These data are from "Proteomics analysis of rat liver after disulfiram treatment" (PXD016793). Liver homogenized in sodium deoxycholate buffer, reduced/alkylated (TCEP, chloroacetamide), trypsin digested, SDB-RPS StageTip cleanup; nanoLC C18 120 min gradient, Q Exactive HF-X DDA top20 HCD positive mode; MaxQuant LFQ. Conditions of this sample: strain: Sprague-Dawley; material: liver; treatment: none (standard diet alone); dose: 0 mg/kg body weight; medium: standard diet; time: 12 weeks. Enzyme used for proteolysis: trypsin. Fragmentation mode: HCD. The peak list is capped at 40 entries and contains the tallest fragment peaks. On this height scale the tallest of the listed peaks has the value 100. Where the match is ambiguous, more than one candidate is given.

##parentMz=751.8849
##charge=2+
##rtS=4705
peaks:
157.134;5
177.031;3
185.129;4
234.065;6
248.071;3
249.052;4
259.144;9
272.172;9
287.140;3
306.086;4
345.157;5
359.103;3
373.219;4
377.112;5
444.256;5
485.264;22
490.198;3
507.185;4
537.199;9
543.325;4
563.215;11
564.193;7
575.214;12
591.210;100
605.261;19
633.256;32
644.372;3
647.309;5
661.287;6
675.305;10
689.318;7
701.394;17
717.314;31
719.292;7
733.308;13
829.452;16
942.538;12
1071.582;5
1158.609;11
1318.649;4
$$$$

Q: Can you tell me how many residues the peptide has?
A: Residues: 14.

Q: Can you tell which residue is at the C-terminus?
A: Arginine, i.e. R.

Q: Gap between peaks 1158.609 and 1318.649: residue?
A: Gap of 160.040 observed, consistent with residue mass 160.031 for cysteine (C) with carbamidomethylation.

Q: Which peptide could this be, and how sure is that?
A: ALC(cam)SELQGTVATPR
Reliability: confident, 99%

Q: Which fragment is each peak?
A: 157.134 a2, 185.129 b2, 272.172 y2, 345.157 b3, 359.103 internal C(cam)SE-H2O, 373.219 y3, 377.112 internal C(cam)SE, 444.256 y4, 490.198 internal LC(cam)SE, 543.325 y5, 644.372 y6, 701.394 y7, 829.452 y8, 942.538 y9, 1071.582 y10, 1158.609 y11, 1318.649 y12

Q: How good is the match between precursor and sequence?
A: A theoretical m/z of 751.8852 puts the error at -0.4 ppm.